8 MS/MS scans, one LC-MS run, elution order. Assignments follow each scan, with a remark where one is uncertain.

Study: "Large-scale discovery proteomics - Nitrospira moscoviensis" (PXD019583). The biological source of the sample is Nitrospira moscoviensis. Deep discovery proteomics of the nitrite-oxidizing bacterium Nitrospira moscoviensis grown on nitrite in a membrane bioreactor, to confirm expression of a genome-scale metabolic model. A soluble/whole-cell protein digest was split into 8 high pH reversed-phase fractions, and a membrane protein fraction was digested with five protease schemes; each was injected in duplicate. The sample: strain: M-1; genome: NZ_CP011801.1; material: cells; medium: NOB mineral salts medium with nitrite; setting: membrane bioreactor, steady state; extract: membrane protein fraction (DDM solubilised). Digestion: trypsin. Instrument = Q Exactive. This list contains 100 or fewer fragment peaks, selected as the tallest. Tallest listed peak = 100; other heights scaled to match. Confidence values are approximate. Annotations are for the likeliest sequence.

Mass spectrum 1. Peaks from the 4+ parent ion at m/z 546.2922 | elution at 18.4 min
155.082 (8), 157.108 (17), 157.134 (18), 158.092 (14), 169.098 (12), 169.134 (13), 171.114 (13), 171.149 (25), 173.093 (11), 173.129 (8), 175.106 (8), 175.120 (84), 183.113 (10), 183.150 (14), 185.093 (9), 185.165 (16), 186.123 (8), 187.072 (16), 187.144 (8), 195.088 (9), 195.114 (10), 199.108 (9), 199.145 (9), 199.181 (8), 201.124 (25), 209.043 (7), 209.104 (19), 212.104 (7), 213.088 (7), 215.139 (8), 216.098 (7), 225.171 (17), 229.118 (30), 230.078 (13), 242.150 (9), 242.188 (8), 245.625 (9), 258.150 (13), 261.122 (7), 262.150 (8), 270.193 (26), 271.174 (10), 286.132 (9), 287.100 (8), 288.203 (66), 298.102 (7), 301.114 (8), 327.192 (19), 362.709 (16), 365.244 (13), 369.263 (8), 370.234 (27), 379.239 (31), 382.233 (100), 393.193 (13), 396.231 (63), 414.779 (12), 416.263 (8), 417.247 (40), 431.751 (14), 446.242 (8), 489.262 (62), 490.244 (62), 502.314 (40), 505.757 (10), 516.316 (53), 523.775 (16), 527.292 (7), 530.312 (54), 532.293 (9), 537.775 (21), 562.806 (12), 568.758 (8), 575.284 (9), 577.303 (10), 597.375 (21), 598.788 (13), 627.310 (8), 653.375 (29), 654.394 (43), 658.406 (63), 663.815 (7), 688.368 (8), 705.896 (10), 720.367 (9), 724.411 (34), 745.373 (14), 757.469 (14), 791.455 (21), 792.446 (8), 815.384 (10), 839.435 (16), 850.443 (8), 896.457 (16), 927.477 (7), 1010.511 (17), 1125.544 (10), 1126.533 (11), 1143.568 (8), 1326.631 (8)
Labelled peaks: {"y1+": 175.120, "y2+": 288.203, "b5+": 658.406, "b4+": 530.312, "y4+": 516.316, "y3+": 417.247, "a4+": 502.314, "y6+": 724.411, "b6++": 379.239, "y5+": 653.375, "b6-H2O++": 370.234, "b2+": 270.193, "y5++": 327.192, "y9+": 1010.511, "y1-H2O+": 157.108, "y6++": 362.709, "y8+": 896.457, "y7+": 839.435, "b6+": 757.469, "y1-NH3+": 158.092, "y11++": 598.788, "y10+": 1125.544, "y9++": 505.757, "y2-NH3+": 271.174, "b13-H2O++": 720.367, "int. ADN": 301.114, "int. DNG": 287.100}
Proposed peptides: {"RLPYKVVEADNGDAHVELR picked at isotope +1": "almost certain, 99%"}
Modified residues: none
Calculated monoisotopic mass: 2180.1338 Da
Share of listed intensity explained: 40%
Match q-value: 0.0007
Species: Nitrospira moscoviensis
Order not fixed by the main ion series: R1-L2, P3-Y4, V7-E8

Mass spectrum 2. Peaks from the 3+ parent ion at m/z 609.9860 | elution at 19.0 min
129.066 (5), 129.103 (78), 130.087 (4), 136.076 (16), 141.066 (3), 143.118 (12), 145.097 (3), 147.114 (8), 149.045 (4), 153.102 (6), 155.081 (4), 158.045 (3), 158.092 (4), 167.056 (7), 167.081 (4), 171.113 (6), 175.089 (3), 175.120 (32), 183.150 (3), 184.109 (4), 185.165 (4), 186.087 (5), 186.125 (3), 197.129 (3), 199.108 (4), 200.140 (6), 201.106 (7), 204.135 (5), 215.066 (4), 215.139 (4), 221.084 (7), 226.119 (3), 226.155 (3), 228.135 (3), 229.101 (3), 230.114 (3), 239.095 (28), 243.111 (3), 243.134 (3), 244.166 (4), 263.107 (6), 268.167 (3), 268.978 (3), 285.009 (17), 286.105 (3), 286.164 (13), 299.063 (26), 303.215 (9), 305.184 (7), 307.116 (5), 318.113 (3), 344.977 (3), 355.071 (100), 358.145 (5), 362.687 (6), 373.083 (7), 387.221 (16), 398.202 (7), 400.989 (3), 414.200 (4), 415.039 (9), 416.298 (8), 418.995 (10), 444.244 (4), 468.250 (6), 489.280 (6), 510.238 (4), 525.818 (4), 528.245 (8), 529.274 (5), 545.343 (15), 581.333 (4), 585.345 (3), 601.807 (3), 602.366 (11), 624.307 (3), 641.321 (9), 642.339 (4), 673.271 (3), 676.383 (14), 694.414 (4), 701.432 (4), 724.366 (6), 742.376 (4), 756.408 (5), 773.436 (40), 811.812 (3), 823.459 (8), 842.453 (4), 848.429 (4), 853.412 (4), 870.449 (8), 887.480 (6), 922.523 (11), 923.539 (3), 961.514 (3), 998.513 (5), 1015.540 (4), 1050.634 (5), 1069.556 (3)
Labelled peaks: {"y6+": 773.436, "y1+": 175.120, "y6++": 387.221, "y4+": 545.343, "y5+": 676.383, "y2+": 303.215, "b6+": 641.321, "b5+": 528.245, "y3+": 416.298, "y7-NH3+": 870.449, "b8-H2O++": 398.202, "b7-H2O++": 362.687, "b7-H2O+": 724.366, "y7+": 887.480, "y3-NH3++": 200.140, "y9-NH3+": 998.513, "int. PME": 358.145, "y6-NH3+": 756.408, "b5-H2O+": 510.238, "b2+": 215.066, "y9+": 1015.540, "b4+": 414.200, "y7++": 444.244, "b7+": 742.376, "b9-NH3+": 853.412, "y1-NH3+": 158.092, "y12-NH3++": 642.339, "b3+": 286.105, "b1+": 158.045, "int. TAG": 230.114, "b6-NH3+": 624.307, "y10-NH3+": 1069.556, "int. GAN": 243.111}
Proposed peptides: {"[+27.9949]-EGAKNITAGANPMEIKR": "highly likely, 90%"}
Modified residues: formylation on the N-terminus
Calculated monoisotopic mass: 1826.9309 Da
Share of listed intensity explained: 31%
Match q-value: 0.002
Species: Nitrospira moscoviensis
Order not fixed by the main ion series: G9-A10

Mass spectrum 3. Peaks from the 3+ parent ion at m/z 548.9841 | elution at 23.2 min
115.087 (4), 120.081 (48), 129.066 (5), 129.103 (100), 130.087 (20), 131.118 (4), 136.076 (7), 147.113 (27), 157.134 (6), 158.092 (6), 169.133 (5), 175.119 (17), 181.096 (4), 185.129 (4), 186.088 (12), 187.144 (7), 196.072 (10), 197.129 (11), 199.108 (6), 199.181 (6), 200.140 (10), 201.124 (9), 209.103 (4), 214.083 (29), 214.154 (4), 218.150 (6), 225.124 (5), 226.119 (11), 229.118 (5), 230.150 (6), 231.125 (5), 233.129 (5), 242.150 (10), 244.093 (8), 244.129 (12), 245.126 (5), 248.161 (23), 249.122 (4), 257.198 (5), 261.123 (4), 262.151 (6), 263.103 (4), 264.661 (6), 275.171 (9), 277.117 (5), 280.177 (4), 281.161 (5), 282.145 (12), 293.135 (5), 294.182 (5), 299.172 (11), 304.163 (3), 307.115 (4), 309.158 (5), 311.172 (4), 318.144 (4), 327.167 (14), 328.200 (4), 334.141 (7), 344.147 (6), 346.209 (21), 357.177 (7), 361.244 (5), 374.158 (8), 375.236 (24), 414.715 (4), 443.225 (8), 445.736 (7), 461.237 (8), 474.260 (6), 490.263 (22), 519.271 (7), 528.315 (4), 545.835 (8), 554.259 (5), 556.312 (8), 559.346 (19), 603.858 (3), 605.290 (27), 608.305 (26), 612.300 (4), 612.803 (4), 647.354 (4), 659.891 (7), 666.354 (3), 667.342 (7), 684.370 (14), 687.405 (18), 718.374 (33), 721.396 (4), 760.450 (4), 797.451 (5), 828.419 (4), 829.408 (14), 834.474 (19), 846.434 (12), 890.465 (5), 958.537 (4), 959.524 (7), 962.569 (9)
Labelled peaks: {"y1-H2O+": 129.103, "immonium F": 120.081, "b2+": 214.083, "y1+": 147.113, "y2+": 248.161, "y1-NH3+": 130.087, "y8+": 834.474, "y5+": 559.346, "y7+": 687.405, "b3+": 327.167, "a2+": 186.088, "int. GAP": 226.119, "a3+": 299.172, "b2-H2O+": 196.072, "y9+": 962.569, "y10++": 545.835, "y12++": 659.891, "y2-H2O+": 230.150, "b3-H2O+": 309.158, "y3+": 361.244, "y5++": 280.177, "b8+": 958.537}
Proposed peptides: {"[+27.9949]-NAILDKKFGAPTITK": "more likely than not, 80%", "none of these": "less likely, 20%"}

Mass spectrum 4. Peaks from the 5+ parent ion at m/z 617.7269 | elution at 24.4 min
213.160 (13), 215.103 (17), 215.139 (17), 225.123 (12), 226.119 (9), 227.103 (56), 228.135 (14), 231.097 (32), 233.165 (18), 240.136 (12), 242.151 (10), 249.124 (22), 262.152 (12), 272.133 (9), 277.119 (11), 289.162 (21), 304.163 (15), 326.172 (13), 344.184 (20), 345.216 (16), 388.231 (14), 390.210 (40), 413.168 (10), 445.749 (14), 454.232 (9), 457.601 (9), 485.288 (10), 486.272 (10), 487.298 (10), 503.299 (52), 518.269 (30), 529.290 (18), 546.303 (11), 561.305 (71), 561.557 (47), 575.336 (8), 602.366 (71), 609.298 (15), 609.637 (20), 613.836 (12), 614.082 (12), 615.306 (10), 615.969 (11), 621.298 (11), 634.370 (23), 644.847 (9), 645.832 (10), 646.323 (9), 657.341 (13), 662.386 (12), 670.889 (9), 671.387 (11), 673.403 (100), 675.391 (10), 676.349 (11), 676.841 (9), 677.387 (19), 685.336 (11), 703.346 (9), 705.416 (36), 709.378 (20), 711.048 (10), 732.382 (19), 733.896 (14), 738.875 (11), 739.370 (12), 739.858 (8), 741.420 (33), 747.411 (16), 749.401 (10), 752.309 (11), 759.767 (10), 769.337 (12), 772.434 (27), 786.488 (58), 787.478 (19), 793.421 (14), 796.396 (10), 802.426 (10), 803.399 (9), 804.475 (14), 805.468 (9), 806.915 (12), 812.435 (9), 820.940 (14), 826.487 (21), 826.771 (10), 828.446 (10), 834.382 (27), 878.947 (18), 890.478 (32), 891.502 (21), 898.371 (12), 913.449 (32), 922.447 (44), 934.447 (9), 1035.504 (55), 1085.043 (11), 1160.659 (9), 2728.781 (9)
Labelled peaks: {"y6+": 673.403, "y5+": 602.366, "y7+": 786.488, "b18++": 1035.504, "y4+": 503.299, "b16++": 922.447, "y3+": 390.210, "b16-H2O++": 913.449, "b2+": 231.097, "y2+": 289.162, "b3+": 344.184, "b15++": 878.947, "y15++": 793.421, "b3-H2O+": 326.172, "b13++": 806.915, "b19++": 1085.043, "b12++": 749.401, "y4-NH3+": 486.272, "b16+++": 615.306, "y4-H2O+": 485.288, "y2-NH3+": 272.133, "b9+": 1160.659, "int. PEVQ": 454.232}
Proposed peptides: {"TELIKQYRQHEADSGSPEVQIAVLTNR picked at isotope +2": "almost certain, 98%"}
Modified residues: none
Calculated monoisotopic mass: 3081.5843 Da
Share of listed intensity explained: 35%
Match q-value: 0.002
Species: Nitrospira moscoviensis
Order not fixed by the main ion series: T1-E2, I4-Q9, H10-A12, S14-G15, P17-E18, N26-R27

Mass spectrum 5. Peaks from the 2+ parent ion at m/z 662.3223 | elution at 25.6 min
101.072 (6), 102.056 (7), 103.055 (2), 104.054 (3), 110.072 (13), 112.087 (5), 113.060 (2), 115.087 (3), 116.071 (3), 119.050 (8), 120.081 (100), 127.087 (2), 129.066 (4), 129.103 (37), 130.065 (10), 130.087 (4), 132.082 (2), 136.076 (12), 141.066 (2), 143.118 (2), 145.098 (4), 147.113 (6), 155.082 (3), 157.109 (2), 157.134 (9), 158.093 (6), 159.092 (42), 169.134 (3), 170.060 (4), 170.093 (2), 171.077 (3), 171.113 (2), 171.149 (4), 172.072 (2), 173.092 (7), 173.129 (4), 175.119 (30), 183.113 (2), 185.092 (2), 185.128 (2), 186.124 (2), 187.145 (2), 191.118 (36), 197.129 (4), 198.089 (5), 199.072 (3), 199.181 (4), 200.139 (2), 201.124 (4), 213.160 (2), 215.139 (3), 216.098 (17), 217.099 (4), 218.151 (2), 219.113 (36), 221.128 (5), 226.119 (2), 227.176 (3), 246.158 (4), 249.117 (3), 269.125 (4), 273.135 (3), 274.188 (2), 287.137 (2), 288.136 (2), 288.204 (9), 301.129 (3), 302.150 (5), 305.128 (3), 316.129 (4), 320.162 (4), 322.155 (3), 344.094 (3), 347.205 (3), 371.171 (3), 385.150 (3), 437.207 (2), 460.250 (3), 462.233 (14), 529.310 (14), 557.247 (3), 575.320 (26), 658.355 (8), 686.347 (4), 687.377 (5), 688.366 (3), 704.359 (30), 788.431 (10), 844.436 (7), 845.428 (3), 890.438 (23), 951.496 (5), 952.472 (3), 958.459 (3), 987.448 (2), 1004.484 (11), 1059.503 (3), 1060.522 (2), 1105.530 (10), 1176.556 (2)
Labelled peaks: {"immonium F": 120.081, "immonium W": 159.092, "a2+": 191.118, "b2+": 219.113, "y1+": 175.119, "y6+": 704.359, "y5+": 575.320, "y7+": 890.438, "int. TN": 216.098, "y4+": 462.233, "y8+": 1004.484, "y9+": 1105.530, "immonium E": 102.056, "int. AT": 173.092, "y1-NH3+": 158.093, "immonium R-NH3": 112.087, "int. TN-H2O": 198.089, "b3-H2O+": 302.150, "y2+": 246.158, "b3+": 320.162, "y6-H2O+": 686.347, "int. ATN-H2O": 269.125, "int. AT-CO": 145.098, "int. WE": 316.129, "y3+": 347.205, "int. NW-CO": 273.135, "int. NW": 301.129, "int. AT-H2O": 155.082, "int. ATN": 287.137, "y8-NH3+": 987.448, "y1-H2O+": 157.109, "int. WE-CO": 288.136, "y7-NH3++": 437.207}
Proposed peptides: {"FATNWELS[+27.9949]TAR": "highly likely, 85%", "none of these": "less likely, 15%"}
Modified residues: formylation on S8
Calculated monoisotopic mass: 1322.6255 Da
Share of listed intensity explained: 60%
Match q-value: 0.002
Species: Nitrospira moscoviensis
Order not fixed by the main ion series: F1-A2

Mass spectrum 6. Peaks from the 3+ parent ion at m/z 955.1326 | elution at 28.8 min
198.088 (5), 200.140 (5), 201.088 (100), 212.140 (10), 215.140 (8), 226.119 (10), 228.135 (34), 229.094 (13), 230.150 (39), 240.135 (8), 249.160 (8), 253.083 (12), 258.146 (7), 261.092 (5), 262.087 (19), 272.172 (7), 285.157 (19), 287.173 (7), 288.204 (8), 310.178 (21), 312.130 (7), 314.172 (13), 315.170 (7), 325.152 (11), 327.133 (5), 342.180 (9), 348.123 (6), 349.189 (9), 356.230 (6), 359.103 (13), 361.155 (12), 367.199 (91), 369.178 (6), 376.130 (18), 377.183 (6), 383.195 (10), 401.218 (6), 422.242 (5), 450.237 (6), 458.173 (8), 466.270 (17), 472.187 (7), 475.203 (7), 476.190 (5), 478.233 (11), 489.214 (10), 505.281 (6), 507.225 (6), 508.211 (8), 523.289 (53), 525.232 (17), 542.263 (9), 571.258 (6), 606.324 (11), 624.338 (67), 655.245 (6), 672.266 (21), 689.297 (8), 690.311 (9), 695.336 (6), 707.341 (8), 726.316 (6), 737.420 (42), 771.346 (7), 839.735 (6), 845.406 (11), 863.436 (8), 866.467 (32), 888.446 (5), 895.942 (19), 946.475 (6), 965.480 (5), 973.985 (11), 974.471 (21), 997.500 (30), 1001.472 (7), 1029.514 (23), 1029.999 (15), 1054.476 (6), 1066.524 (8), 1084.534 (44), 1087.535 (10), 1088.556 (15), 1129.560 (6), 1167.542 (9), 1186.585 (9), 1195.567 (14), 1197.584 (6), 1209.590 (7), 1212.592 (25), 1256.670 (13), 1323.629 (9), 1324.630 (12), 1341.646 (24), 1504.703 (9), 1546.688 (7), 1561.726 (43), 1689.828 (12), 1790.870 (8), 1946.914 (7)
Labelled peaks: {"b2+": 201.088, "y3+": 367.199, "y6+": 624.338, "y5+": 523.289, "y10+": 1084.534, "y14+": 1561.726, "y7+": 737.420, "int. TK": 230.150, "int. LN": 228.135, "y8+": 866.467, "y9+": 997.500, "y11+": 1212.592, "y12+": 1341.646, "y19-NH3++": 1029.514, "b6-NH3+": 672.266, "y2+": 310.178, "y16++": 895.942, "int. NM[+15.9949]": 262.087, "int. VQG": 285.157, "int. NNM[+15.9949]": 376.130, "y4+": 466.270, "b5-NH3+": 525.232, "y11-NH3+": 1195.567, "b3+": 314.172, "int. NN": 229.094, "y12-NH3+": 1324.630, "y15+": 1689.828, "int. NM[+15.9949]V": 361.155, "y15++": 845.406, "y18++": 973.985, "int. KGYE": 478.233, "y6-H2O+": 606.324, "y20++": 1087.535, "int. LNNM[+15.9949]": 489.214, "int. TK-H2O": 212.140, "y3-H2O+": 349.189, "int. LNN": 342.180, "b5+": 542.263, "y13+": 1504.703, "y12-H2O+": 1323.629, "y16+": 1790.870, "b6+": 689.297, "int. GVT-H2O": 240.135, "int. IT": 215.140, "y10-H2O+": 1066.524, "int. NNM[+15.9949]V": 475.203, "y22-NH3++": 1209.590, "b7-NH3+": 771.346, "int. TKG": 287.173, "int. GVT": 258.146, "int. TGVG": 315.170, "b19-H2O++": 1054.476, "int. SME": 348.123, "int. TKGY": 450.237, "int. GVGY": 377.183, "int. ME": 261.092, "int. LN-CO": 200.140, "y18-NH3++": 965.480}
Proposed peptides: {"AELNNM[+15.9949]VQGVTKGYEQSMEITGVGYK picked at isotope +1": "almost certain, 99%"}
Modified residues: oxidation on M6
Calculated monoisotopic mass: 2861.3575 Da
Share of listed intensity explained: 77%
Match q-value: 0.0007
Species: Nitrospira moscoviensis
Order not fixed by the main ion series: A1-E2, V7-Q8, G9-V10, Y25-K26

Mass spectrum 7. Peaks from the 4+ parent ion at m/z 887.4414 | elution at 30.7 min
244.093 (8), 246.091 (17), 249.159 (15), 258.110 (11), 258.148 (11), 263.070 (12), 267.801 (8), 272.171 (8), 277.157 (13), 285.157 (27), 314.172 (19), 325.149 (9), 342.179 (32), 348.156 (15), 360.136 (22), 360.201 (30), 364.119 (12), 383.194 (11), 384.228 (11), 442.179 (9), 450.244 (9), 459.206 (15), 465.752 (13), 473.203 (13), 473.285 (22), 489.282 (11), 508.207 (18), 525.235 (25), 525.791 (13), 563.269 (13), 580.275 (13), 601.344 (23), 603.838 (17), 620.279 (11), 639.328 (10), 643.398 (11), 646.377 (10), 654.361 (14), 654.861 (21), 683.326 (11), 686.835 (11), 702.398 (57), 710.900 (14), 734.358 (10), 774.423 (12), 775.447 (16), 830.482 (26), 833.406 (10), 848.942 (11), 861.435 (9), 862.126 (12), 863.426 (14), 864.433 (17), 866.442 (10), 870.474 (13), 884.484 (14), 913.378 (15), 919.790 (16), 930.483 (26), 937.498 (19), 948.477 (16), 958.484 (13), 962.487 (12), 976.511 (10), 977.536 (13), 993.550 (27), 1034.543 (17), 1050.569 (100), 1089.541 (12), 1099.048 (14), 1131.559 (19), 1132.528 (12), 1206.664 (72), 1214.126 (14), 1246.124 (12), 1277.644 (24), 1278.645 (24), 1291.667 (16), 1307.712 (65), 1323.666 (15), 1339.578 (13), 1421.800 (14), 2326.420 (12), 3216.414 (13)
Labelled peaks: {"y9+": 1050.569, "y11+": 1206.664, "y12+": 1307.712, "y6+": 702.398, "int. LNN": 342.179, "y3+": 360.201, "int. VQG": 285.157, "y8+": 993.550, "y7+": 830.482, "b5-NH3+": 525.235, "y5+": 601.344, "y4+": 473.285, "int. NNM": 360.136, "y12++ isotope": 654.861, "b3+": 314.172, "int. YEQS": 508.207, "y11++": 603.838, "y24-CH4SO++": 1291.667, "y24++": 1323.666, "int. NNMV": 459.206, "y13++": 710.900, "y12++": 654.361, "y9++": 525.791, "y26+++": 958.484, "int. SM[+15.9949]E": 364.119, "int. GVT": 258.148, "y15++": 848.942, "int. VQGV": 384.228}
Proposed peptides: {"AELNNMVQGVTKGYEQSM[+15.9949]EITGVGYKTQIQGR picked at isotope +1": "more likely than not, 65%", "AELNN[+0.9840]MVQGVTKGYEQSM[+15.9949]EITGVGYKTQIQGR": "less likely, 5%", "AELNNMVQGVTKGYEQ[+0.9840]SM[+15.9949]EITGVGYKTQIQGR": "less likely, 5%", "AELNNMVQ[+0.9840]GVTKGYEQSM[+15.9949]EITGVGYKTQIQGR": "less likely, 5%", "none of these": "less likely, 20%"}
A deamidated peptide is hard to tell from a heavier isotope of the unmodified one.
Species: Nitrospira moscoviensis

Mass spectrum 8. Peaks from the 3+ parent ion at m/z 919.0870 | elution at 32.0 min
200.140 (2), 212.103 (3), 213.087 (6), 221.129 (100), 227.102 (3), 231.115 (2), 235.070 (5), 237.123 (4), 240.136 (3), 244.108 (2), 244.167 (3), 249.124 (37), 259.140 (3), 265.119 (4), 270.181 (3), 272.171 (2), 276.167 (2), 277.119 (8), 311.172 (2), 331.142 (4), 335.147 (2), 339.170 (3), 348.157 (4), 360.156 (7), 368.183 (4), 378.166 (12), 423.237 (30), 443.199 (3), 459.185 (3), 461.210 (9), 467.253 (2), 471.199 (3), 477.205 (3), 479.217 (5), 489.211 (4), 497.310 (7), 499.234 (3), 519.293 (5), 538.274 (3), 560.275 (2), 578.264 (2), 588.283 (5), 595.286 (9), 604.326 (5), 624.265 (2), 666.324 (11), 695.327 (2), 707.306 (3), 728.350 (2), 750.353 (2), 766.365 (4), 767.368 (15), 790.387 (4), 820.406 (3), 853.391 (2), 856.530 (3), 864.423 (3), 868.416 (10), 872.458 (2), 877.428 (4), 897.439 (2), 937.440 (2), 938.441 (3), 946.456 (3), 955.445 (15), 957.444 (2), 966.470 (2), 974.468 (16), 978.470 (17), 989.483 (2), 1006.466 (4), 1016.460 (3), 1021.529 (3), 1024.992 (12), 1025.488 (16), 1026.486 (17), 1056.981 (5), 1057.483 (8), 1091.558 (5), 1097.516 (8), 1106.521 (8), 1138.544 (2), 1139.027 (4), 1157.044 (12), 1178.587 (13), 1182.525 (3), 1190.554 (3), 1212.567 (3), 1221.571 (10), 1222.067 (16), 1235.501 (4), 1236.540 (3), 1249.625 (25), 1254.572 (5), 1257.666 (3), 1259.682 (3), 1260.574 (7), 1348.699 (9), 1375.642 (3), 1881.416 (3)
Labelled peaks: {"a2+": 221.129, "b2+": 249.124, "y3+": 423.237, "y10+": 1026.486, "y19-CH4SO++ isotope": 1025.488, "y18-CH4SO++": 974.468, "y7+": 767.368, "y9+": 955.445, "b3+": 378.166, "y19-CH4SO++": 1024.992, "y6+": 666.324, "y8+": 868.416, "y5+": 595.286, "b4-H2O+": 461.210, "y19++ isotope": 1057.483, "y11+": 1097.516, "int. FE": 277.119, "y12+": 1260.574, "b3-H2O+": 360.156, "y19++": 1056.981, "b4+": 479.217, "int. TY": 265.119, "y18++": 1006.466, "int. TY-CO": 237.123, "y14++": 766.365, "y2-NH3+": 259.140, "y9-H2O+ isotope": 938.441, "b2-H2O+": 231.115, "y5-NH3+": 578.264, "y7-NH3+": 750.353, "y9-H2O+": 937.440, "y2+": 276.167, "b5-H2O+": 624.265}
Proposed peptides: {"TFETYTGYLM[+15.9949]RDYAASTTAGDFTR picked at isotope +1": "almost certain, 99%"}
Modified residues: oxidation on M10
Calculated monoisotopic mass: 2753.2279 Da
Share of listed intensity explained: 57%
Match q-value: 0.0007
Species: Nitrospira moscoviensis
Order not fixed by the main ion series: T1-F2, G7-M10, R11-D12, G20-D21, T23-R24